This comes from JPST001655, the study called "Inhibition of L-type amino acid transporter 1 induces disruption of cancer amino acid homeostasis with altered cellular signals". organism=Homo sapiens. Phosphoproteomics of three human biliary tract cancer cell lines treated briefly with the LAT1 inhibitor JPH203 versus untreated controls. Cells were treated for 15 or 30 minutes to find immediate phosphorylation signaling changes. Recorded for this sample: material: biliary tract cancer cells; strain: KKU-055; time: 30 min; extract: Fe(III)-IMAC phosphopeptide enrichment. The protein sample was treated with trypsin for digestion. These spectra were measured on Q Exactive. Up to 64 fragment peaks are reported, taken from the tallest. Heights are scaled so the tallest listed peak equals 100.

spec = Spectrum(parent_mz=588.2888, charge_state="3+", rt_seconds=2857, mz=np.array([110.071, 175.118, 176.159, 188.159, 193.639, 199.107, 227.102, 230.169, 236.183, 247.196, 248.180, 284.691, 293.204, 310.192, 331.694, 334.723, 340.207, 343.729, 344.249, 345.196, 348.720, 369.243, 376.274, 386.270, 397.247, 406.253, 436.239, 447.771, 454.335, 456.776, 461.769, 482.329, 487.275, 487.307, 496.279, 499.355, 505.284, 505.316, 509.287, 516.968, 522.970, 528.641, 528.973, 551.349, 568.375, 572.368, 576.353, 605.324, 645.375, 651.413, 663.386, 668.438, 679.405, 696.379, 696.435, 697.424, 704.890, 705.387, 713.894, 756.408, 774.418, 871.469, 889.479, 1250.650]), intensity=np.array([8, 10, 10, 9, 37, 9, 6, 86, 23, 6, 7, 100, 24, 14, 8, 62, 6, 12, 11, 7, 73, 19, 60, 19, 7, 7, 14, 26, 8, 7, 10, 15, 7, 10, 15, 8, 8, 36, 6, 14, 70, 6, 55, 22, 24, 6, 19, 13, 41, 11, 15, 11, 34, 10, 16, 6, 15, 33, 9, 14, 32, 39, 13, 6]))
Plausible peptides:
1) [+229.1629]-RLS[+79.9663]QPES[+79.9663]AEK[+229.1629] (high)
Chemical formula: C63[13C]8H123N17[15N]2O28P2; Monoisotopic mass: 1761.8469 Da; Mass error: -1.3 ppm; Matched intensity: 49%; Backbone bonds with an ion: 5 of 9; Protein's organism: Homo sapiens; Precursor neutral mass: 1761.845 Da
Marked peaks: 193.64 is b1++; 199.11 is PE-CO internal; 227.10 is PE internal; 230.17 is cleaved tag; 284.69 is b3-H3PO4++; 348.72 is b4-H3PO4++; 376.27 is y1+; 386.27 is b1+; 397.25 is b5-H3PO4++; 436.24 is y6-H3PO4++; 461.77 is b6-H3PO4++; 482.33 is b2-NH3+; 487.31 is y2-H2O+; 499.36 is b2+; 505.32 is y2+; 568.38 is b3-H3PO4+; 576.35 is y3+; 645.38 is y4-H3PO4+; 696.44 is b4-H3PO4+; 774.42 is y5-H3PO4+; 871.47 is y6-H3PO4+